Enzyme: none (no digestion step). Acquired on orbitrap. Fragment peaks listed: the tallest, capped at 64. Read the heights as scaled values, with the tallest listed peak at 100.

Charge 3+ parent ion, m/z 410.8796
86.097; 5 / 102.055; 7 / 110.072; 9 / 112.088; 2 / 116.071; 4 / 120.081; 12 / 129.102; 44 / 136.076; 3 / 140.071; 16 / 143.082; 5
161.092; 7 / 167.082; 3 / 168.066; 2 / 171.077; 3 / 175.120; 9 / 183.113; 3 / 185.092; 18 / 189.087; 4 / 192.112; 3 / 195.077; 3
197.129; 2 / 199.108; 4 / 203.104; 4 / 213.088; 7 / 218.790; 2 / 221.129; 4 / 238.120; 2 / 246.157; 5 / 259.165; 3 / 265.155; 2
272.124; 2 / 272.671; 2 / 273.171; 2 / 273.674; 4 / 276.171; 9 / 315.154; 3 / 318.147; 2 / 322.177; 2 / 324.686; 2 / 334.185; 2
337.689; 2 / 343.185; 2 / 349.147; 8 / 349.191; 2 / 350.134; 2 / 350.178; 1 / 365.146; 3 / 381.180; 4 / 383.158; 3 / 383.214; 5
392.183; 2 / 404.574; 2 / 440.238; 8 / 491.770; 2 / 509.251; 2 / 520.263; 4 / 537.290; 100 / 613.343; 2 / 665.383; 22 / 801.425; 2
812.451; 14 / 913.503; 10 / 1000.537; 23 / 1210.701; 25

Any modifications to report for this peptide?
None.

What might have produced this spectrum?
ETSTFKPGHAR [secure]

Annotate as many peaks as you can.
a1 = 102.055, H immonium = 110.072, R-NH3 immonium = 112.088, F immonium = 120.081, int TS-CO = 161.092, int TS-H2O = 171.077, y1 = 175.120, int TS = 189.087, y3++ = 192.112, a2 = 203.104, b2-H2O = 213.088, y2 = 246.157, int FK = 276.171, y6-NH3++ = 324.686, y9+++ = 334.185, y3 = 383.214, y4 = 440.238, y9-H2O++ = 491.770, y5-NH3 = 520.263, y5 = 537.290, y6 = 665.383, y7 = 812.451, y8 = 913.503, y9 = 1000.537